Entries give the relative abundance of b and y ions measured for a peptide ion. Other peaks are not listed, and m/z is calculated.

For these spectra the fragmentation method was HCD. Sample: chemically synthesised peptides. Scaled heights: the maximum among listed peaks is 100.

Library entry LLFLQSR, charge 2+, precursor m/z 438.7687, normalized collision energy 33
{"mz": 763.4461, "i": 20} (y6)
{"mz": 650.3621, "i": 100} (y5)
{"mz": 503.2936, "i": 33} (y4)
{"mz": 390.2096, "i": 20} (y3)
{"mz": 374.2438, "i": 2} (b3)
{"mz": 262.1510, "i": 5} (y2)
{"mz": 227.1754, "i": 19} (b2)
{"mz": 175.1190, "i": 13} (y1)

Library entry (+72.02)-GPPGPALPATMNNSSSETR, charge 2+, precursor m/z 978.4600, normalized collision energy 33
{"mz": 1632.7646, "i": 3} (y16)
{"mz": 1575.7432, "i": 7} (y15)
{"mz": 1407.6533, "i": 7} (y13)
{"mz": 1294.5692, "i": 100} (y12)
{"mz": 1197.5165, "i": 2} (y11)
{"mz": 1126.4794, "i": 9} (y10)
{"mz": 1025.4316, "i": 5} (y9)
{"mz": 894.3912, "i": 8} (y8)
{"mz": 780.3483, "i": 4} (y7)
{"mz": 666.3053, "i": 5} (y6)
{"mz": 662.3508, "i": 4} (b7)
{"mz": 647.7883, "i": 3} (y12(2+))
{"mz": 579.2733, "i": 7} (y5)
{"mz": 549.2667, "i": 23} (b6)
{"mz": 492.2412, "i": 5} (y4)
{"mz": 478.2296, "i": 28} (b5)
{"mz": 405.2092, "i": 4} (y3)
{"mz": 381.1768, "i": 46} (b4)
{"mz": 324.1554, "i": 24} (b3)
{"mz": 276.1666, "i": 18} (y2)
{"mz": 227.1026, "i": 52} (b2)
{"mz": 175.1190, "i": 21} (y1)

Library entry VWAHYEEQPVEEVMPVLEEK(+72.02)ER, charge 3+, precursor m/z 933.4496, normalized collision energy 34
{"mz": 1727.7734, "i": 1} (b14)
{"mz": 1596.7329, "i": 3} (b13)
{"mz": 1559.7622, "i": 4} (y12)
{"mz": 1497.6644, "i": 6} (b12)
{"mz": 1430.7196, "i": 3} (y11)
{"mz": 1368.6219, "i": 4} (b11)
{"mz": 1301.6770, "i": 5} (y10)
{"mz": 1239.5793, "i": 8} (b10)
{"mz": 1202.6085, "i": 26} (y9)
{"mz": 1140.5109, "i": 1} (b9)
{"mz": 1071.5681, "i": 100} (y8)
{"mz": 1043.4581, "i": 56} (b8)
{"mz": 974.5153, "i": 8} (y7)
{"mz": 915.3995, "i": 11} (b7)
{"mz": 875.4469, "i": 19} (y6)
{"mz": 786.3569, "i": 6} (b6)
{"mz": 762.3628, "i": 12} (y5)
{"mz": 749.3359, "i": 2} (b12(2+))
{"mz": 684.8146, "i": 4} (b11(2+))
{"mz": 657.3143, "i": 5} (b5)
{"mz": 633.3203, "i": 8} (y4)
{"mz": 620.2933, "i": 3} (b10(2+))
{"mz": 601.8079, "i": 1} (y9(2+))
{"mz": 570.7591, "i": 7} (b9(2+))
{"mz": 536.2877, "i": 7} (y8(2+))
{"mz": 522.2327, "i": 9} (b8(2+))
{"mz": 504.2776, "i": 6} (y3)
{"mz": 494.2510, "i": 5} (b4)
{"mz": 304.1616, "i": 2} (y2)
{"mz": 286.1550, "i": 2} (b2)
{"mz": 175.1190, "i": 9} (y1)

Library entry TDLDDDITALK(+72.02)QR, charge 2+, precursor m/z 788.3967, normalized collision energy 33
{"mz": 1359.7114, "i": 9} (y11)
{"mz": 1246.6273, "i": 47} (y10)
{"mz": 1131.6005, "i": 29} (y9)
{"mz": 1016.5735, "i": 28} (y8)
{"mz": 901.5466, "i": 29} (y7)
{"mz": 788.4625, "i": 100} (y6)
{"mz": 687.4148, "i": 36} (y5)
{"mz": 675.2468, "i": 11} (b6)
{"mz": 616.3777, "i": 21} (y4)
{"mz": 560.2198, "i": 6} (b5)
{"mz": 503.2936, "i": 29} (y3)
{"mz": 445.1929, "i": 9} (b4)
{"mz": 330.1660, "i": 10} (b3)
{"mz": 303.1775, "i": 14} (y2)
{"mz": 217.0819, "i": 31} (b2)
{"mz": 175.1190, "i": 19} (y1)

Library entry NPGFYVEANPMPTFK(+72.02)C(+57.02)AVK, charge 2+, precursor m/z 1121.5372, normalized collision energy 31
{"mz": 1765.8254, "i": 1} (b15)
{"mz": 1418.6409, "i": 3} (b13)
{"mz": 1317.5933, "i": 7} (b12)
{"mz": 1089.5000, "i": 3} (b10)
{"mz": 998.9503, "i": 1} (b17(2+))
{"mz": 992.4472, "i": 26} (b9)
{"mz": 913.9444, "i": 22} (y15(2+))
{"mz": 878.4043, "i": 27} (b8)
{"mz": 807.3672, "i": 27} (b7)
{"mz": 782.8785, "i": 4} (y13(2+))
{"mz": 579.2562, "i": 36} (b5)
{"mz": 416.1928, "i": 43} (b4)
{"mz": 317.2183, "i": 8} (y3)
{"mz": 269.1244, "i": 100} (b3)
{"mz": 246.1812, "i": 5} (y2)
{"mz": 212.1030, "i": 100} (b2)
{"mz": 147.1128, "i": 36} (y1)

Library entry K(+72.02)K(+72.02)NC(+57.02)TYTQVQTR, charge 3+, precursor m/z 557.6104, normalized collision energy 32
{"mz": 996.5109, "i": 2} (y8)
{"mz": 895.4632, "i": 23} (y7)
{"mz": 732.3999, "i": 100} (y6)
{"mz": 675.3130, "i": 1} (b4)
{"mz": 631.3522, "i": 63} (y5)
{"mz": 578.7744, "i": 1} (y9(2+))
{"mz": 515.2824, "i": 51} (b3)
{"mz": 503.2936, "i": 63} (y4)
{"mz": 404.2252, "i": 37} (y3)
{"mz": 401.2395, "i": 38} (b2)
{"mz": 366.7036, "i": 8} (y6(2+))
{"mz": 276.1666, "i": 7} (y2)
{"mz": 258.1448, "i": 8} (b3(2+))
{"mz": 202.6162, "i": 1} (y3(2+))
{"mz": 201.1234, "i": 5} (b2(2+))
{"mz": 175.1190, "i": 46} (y1)

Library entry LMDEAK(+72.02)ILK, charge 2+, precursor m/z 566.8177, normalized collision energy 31
{"mz": 1019.5442, "i": 32} (y8)
{"mz": 986.5227, "i": 1} (b8)
{"mz": 888.5037, "i": 100} (y7)
{"mz": 873.4387, "i": 2} (b7)
{"mz": 773.4767, "i": 18} (y6)
{"mz": 760.3546, "i": 10} (b6)
{"mz": 644.4341, "i": 17} (y5)
{"mz": 573.3970, "i": 8} (y4)
{"mz": 510.2757, "i": 7} (y8(2+))
{"mz": 489.2014, "i": 1} (b4)
{"mz": 437.2230, "i": 1} (b7(2+))
{"mz": 387.2420, "i": 1} (y6(2+))
{"mz": 373.2809, "i": 17} (y3)
{"mz": 360.1588, "i": 6} (b3)
{"mz": 260.1969, "i": 8} (y2)
{"mz": 245.1318, "i": 14} (b2)
{"mz": 147.1128, "i": 19} (y1)

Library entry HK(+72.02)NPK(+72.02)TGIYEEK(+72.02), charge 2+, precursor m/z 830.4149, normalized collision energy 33
{"mz": 1522.7635, "i": 18} (y11)
{"mz": 1322.6475, "i": 56} (y10)
{"mz": 1208.6045, "i": 71} (y9)
{"mz": 1020.5472, "i": 40} (b8)
{"mz": 911.4357, "i": 27} (y7)
{"mz": 907.4632, "i": 20} (b7)
{"mz": 810.3880, "i": 15} (y6)
{"mz": 640.2825, "i": 18} (y4)
{"mz": 477.2191, "i": 11} (y3)
{"mz": 452.2252, "i": 21} (b3)
{"mz": 348.1765, "i": 18} (y2)
{"mz": 338.1823, "i": 100} (b2)
{"mz": 110.0706, "i": 53} (imm H)

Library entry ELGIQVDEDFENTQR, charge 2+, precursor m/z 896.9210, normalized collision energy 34
{"mz": 1275.5740, "i": 8} (b11)
{"mz": 884.4360, "i": 7} (b8)
{"mz": 755.3934, "i": 11} (b7)
{"mz": 541.2980, "i": 21} (b5)
{"mz": 455.2067, "i": 100} (y7(2+))
{"mz": 413.2395, "i": 10} (b4)
{"mz": 243.1339, "i": 10} (b2)
{"mz": 175.1190, "i": 83} (y1)

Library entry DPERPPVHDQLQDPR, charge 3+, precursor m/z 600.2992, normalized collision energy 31
{"mz": 1171.5491, "i": 1} (b10)
{"mz": 1043.4905, "i": 1} (b9)
{"mz": 1008.4857, "i": 1} (y8)
{"mz": 928.4636, "i": 3} (b8)
{"mz": 871.4268, "i": 2} (y7)
{"mz": 793.9053, "i": 1} (y13(2+))
{"mz": 791.4046, "i": 4} (b7)
{"mz": 764.3630, "i": 21} (b13(2+))
{"mz": 756.3999, "i": 1} (y6)
{"mz": 729.3840, "i": 1} (y12(2+))
{"mz": 706.8495, "i": 22} (b12(2+))
{"mz": 651.3335, "i": 2} (y11(2+))
{"mz": 642.8202, "i": 3} (b11(2+))
{"mz": 628.3413, "i": 1} (y5)
{"mz": 586.2782, "i": 11} (b10(2+))
{"mz": 522.2489, "i": 8} (b9(2+))
{"mz": 515.2573, "i": 2} (y4)
{"mz": 498.2307, "i": 5} (b4)
{"mz": 464.7354, "i": 4} (b8(2+))
{"mz": 342.1296, "i": 2} (b3)
{"mz": 298.1454, "i": 2} (b5(2+))
{"mz": 272.1717, "i": 100} (y2)
{"mz": 213.0870, "i": 1} (b2)
{"mz": 175.1190, "i": 18} (y1)

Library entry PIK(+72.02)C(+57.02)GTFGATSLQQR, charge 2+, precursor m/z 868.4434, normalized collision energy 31
{"mz": 1325.6267, "i": 1} (y12)
{"mz": 1305.6508, "i": 2} (b12)
{"mz": 1165.5961, "i": 40} (y11)
{"mz": 1108.5746, "i": 14} (y10)
{"mz": 1007.5269, "i": 47} (y9)
{"mz": 933.4499, "i": 1} (b8)
{"mz": 876.4284, "i": 1} (b7)
{"mz": 860.4584, "i": 100} (y8)
{"mz": 803.4370, "i": 14} (y7)
{"mz": 732.3999, "i": 43} (y6)
{"mz": 631.3522, "i": 26} (y5)
{"mz": 628.3123, "i": 40} (b5)
{"mz": 571.2908, "i": 13} (b4)
{"mz": 502.7471, "i": 3} (b9(2+))
{"mz": 438.7178, "i": 26} (b7(2+))
{"mz": 431.2361, "i": 25} (y3)
{"mz": 411.2602, "i": 79} (b3)
{"mz": 303.1775, "i": 33} (y2)
{"mz": 211.1441, "i": 28} (b2)
{"mz": 175.1190, "i": 73} (y1)

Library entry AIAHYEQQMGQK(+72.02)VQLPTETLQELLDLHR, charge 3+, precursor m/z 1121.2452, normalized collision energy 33
{"mz": 1677.9170, "i": 21} (y14)
{"mz": 1564.8330, "i": 98} (y13)
{"mz": 1457.6842, "i": 35} (b12)
{"mz": 1257.5681, "i": 65} (b11)
{"mz": 1113.5466, "i": 16} (b19(2+))
{"mz": 1072.4880, "i": 25} (b9)
{"mz": 1023.5582, "i": 36} (y8)
{"mz": 941.4476, "i": 21} (b8)
{"mz": 895.4996, "i": 19} (y7)
{"mz": 813.3890, "i": 24} (b7)
{"mz": 766.4570, "i": 28} (y6)
{"mz": 729.3457, "i": 42} (b12(2+))
{"mz": 685.3304, "i": 24} (b6)
{"mz": 653.3729, "i": 21} (y5)
{"mz": 556.2878, "i": 31} (b5)
{"mz": 540.2889, "i": 23} (y4)
{"mz": 425.2619, "i": 68} (y3)
{"mz": 393.2245, "i": 23} (b4)
{"mz": 312.1779, "i": 18} (y2)
{"mz": 185.1284, "i": 16} (b2)
{"mz": 175.1190, "i": 100} (y1)